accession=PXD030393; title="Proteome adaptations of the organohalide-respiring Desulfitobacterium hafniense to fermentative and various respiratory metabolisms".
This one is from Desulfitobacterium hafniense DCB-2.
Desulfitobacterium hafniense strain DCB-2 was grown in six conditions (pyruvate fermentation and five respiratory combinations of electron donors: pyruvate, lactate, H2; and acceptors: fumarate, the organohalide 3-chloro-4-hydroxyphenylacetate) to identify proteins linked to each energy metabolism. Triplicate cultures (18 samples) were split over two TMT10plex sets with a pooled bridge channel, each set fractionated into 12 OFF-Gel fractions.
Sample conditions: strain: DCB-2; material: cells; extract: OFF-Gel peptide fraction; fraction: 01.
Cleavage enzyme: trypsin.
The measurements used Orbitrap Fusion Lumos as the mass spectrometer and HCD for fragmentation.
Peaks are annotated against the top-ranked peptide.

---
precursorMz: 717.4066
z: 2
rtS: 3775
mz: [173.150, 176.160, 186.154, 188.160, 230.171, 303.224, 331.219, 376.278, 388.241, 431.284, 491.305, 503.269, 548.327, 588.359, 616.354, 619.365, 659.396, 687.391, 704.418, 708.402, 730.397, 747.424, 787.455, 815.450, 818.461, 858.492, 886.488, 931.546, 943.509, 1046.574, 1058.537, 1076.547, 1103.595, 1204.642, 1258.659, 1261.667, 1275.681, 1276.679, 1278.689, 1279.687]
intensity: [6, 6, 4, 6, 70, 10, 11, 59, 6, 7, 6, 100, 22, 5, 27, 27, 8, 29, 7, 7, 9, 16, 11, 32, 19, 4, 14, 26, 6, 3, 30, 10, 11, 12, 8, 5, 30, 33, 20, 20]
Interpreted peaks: 376.278 (y_1 +K[TMT6plex]) | 491.305 (y_2 +D) | 548.327 (y_3 +G) | 619.365 (y_4 +A) | 747.424 (y_5 +Q) | 818.461 (y_6 +A) | 931.546 (y_7 +L) | 1046.574 (y_8 +D) | 1103.595 (y_9 +G) | 331.219 (b_1 +[TMT6plex]-T) | 388.241 (b_2 +G) | 503.269 (b_3 +D) | 616.354 (b_4 +L) | 687.391 (b_5 +A) | 815.450 (b_6 +Q) | 886.488 (b_7 +A) | 943.509 (b_8 +G) | 1058.537 (b_9 +D) | 730.397 (y_5-NH3) | 303.224 (a_1) | 588.359 (a_4) | 659.396 (a_5) | 787.455 (a_6) | 858.492 (a_7) | 708.402 (precursor-H2O++) | 230.171 (cleaved tag)
Shortlist:
  [TMT6plex]-TGDLAQAGDK[TMT6plex] (99%)
Chemical formula: C55[13C]8H106N14[15N]2O21
Bonds covered: 9 of 9
Neutral mass: 1432.799 Da